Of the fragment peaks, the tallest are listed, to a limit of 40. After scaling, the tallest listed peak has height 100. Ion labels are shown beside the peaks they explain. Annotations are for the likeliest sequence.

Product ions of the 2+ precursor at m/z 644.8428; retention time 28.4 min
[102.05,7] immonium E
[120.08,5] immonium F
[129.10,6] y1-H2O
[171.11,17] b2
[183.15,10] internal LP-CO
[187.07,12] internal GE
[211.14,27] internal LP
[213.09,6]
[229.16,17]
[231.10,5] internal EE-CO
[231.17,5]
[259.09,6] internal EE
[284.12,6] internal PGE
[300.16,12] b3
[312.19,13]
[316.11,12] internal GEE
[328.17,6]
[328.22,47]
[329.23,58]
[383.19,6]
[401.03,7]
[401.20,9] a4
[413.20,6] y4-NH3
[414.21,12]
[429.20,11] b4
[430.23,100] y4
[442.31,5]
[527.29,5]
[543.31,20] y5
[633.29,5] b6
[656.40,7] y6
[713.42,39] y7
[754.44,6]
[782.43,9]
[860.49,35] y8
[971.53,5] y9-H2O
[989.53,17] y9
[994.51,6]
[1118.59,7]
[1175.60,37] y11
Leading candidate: IGEEFGLLPGEK, almost certain, 99%
Modifications: none
Calculated mass: 1287.6711 Da
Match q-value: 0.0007
Measured neutral mass: 1287.671 Da
Cleavage: one end was not made by the enzyme
Residues whose order the peaks leave open: P9-K12

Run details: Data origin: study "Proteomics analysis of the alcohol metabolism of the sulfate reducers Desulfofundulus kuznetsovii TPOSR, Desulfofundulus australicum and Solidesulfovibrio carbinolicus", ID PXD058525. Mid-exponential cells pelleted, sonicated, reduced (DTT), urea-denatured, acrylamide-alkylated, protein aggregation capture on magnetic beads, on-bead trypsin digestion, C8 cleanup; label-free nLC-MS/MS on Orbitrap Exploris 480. Recorded for this sample: organism: Desulfofundulus kuznetsovii; strain: TPOSR; material: cells; genotype: wild type; treatment: electron donor: butanol; dose: 5 mM; medium: sulfate basal medium with cobalt and vitamin B12; time: mid-exponential phase; setting: 55 °C. The digest was prepared with trypsin. Mass spectrometer Orbitrap Exploris 480, fragmentation HCD.